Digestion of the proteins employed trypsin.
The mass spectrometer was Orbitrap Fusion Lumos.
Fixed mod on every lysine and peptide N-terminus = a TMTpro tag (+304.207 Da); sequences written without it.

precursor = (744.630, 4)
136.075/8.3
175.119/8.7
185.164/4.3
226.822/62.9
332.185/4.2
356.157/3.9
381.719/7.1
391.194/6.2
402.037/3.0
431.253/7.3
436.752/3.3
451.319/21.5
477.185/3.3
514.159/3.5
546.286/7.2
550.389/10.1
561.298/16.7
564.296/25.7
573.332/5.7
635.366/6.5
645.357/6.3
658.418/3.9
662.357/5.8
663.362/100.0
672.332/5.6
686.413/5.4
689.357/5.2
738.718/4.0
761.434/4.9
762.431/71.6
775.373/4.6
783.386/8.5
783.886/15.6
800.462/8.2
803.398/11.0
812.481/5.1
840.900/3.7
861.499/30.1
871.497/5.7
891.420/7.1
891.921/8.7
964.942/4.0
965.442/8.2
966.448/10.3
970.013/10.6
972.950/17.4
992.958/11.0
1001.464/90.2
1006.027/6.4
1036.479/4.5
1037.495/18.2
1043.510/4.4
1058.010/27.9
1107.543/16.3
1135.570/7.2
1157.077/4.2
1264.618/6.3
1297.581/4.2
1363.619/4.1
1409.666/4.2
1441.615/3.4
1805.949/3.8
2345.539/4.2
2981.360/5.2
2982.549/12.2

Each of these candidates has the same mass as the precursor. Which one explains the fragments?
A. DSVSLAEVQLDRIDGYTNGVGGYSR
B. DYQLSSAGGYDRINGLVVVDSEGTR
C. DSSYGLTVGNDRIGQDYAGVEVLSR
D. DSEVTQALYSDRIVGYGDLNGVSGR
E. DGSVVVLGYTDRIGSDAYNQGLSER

Answer: E

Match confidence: 0.99
Fragment assignments: Imm-Y = 136.08, y_1 = 175.12, y_3 = 391.19, b_3-H2O = 546.29, y_5 = 561.30, b_3 = 564.30, a_4 = 635.37, b_4-H2O = 645.36, b_4 = 663.36, y_6-NH3 = 672.33, y_6 = 689.36, b_5 = 762.43, y_14 2+ = 783.39, y_14 2+ isotope = 783.89, y_7 = 803.40, y_15 2+ = 840.90, b_6 = 861.50, y_16 2+ = 891.42, y_16 2+ isotope = 891.92, b_16 2+ = 970.01, y_17 2+ = 972.95, y_18-NH3 2+ = 992.96, y_18 2+ = 1001.46, y_9 = 1037.50, y_19 2+ = 1058.01, y_20 2+ = 1107.54, b_19-NH3 2+ = 1135.57, y_21 2+ = 1157.08, y_13 = 1409.67